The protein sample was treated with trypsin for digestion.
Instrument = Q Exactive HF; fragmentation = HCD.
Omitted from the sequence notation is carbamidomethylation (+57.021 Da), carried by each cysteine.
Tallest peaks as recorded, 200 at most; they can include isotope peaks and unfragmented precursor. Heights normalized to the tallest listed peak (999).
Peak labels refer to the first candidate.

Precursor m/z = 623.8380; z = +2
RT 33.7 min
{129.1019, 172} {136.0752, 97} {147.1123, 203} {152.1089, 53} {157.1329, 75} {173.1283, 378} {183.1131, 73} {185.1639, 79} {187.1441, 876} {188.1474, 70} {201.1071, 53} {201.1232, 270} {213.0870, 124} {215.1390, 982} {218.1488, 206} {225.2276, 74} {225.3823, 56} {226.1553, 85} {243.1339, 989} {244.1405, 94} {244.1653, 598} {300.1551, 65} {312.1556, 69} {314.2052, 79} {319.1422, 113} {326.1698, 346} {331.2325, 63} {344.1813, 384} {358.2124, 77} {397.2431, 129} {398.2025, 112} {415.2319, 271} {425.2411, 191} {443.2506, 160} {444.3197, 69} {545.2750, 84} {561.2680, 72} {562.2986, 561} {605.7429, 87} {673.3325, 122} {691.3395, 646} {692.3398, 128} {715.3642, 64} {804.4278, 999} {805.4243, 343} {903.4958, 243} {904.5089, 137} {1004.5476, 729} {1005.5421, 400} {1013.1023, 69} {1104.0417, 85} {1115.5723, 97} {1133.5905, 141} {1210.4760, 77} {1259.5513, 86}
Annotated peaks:
ion	m/z
y1	147.1123
y2	244.1653
y3	358.2124
y4	415.2319
y5	562.2986
y6	691.3395
y7	804.4278
y8	903.4958
y9	1004.5476
y10	1133.5905
b2	243.1339
b3	344.1813
b4	443.2506
y1-H2O	129.1019
y2-H2O	226.1553
y4-NH3	398.2025
y5-NH3	545.2750
y6-H2O	673.3325
y10-H2O	1115.5723
b3-H2O	326.1698
b4-H2O	425.2411
a2	215.1390
internal-TV-CO	173.1283
internal-TV-H2O	183.1131
internal-TV	201.1232
internal-TVL	314.2052
internal-FGN	319.1422
y6 iso1	692.3398
y7 iso1	805.4243
y9 iso1	1005.5421
Suggested sequence: IETVLEFGNPK (0.99)
Mods: none
Elemental formula: C57H91N13O18
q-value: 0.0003
Residues the ladder does not order: none